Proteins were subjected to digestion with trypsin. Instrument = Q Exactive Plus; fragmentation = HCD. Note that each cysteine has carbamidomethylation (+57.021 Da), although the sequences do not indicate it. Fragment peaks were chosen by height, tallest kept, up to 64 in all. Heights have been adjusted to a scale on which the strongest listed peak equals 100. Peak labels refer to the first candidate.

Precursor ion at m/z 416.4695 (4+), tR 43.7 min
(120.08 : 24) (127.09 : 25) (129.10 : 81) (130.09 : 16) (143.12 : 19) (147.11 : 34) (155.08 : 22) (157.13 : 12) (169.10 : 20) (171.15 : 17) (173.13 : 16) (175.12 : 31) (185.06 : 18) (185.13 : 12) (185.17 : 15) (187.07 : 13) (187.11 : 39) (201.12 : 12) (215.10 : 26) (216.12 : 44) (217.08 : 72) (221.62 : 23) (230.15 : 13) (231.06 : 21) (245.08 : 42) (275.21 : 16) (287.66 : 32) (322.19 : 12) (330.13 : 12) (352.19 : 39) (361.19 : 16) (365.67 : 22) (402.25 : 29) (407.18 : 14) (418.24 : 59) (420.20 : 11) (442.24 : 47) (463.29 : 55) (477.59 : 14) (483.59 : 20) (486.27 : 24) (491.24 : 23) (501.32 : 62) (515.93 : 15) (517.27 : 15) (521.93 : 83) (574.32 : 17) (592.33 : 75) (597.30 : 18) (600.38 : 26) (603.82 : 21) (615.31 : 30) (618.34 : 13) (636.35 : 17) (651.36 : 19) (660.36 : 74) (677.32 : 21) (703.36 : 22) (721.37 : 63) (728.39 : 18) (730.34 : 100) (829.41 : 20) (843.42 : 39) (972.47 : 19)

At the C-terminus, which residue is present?
K (lysine).

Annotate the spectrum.
147.11 y1 +K, 275.21 y2 +K, 463.29 y4 +ST, 592.33 y5 +E, 721.37 y6 +E, 361.19 y6++, 603.82 y10++, 660.36 y11++ +L, 483.59 y12+++ +E, 521.93 y13+++ +D, 215.10 b2 +VD, 829.41 b7, 129.10 y1-H2O, 130.09 y1-NH3, 574.32 y5-H2O, 287.66 y5-H2O++, 703.36 y6-H2O, 352.19 y6-H2O++, 651.36 y11-H2O++, 187.11 a2, 486.27 LRTD internal

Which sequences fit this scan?
VDELRTDIEESTKK, 99%

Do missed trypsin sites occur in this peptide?
2 found, after R5 and K13.

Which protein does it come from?
Uncharacterized protein (WBGene00104946, A0A8R1YFW3, Pristionchus pacificus), residues 2510 to 2523.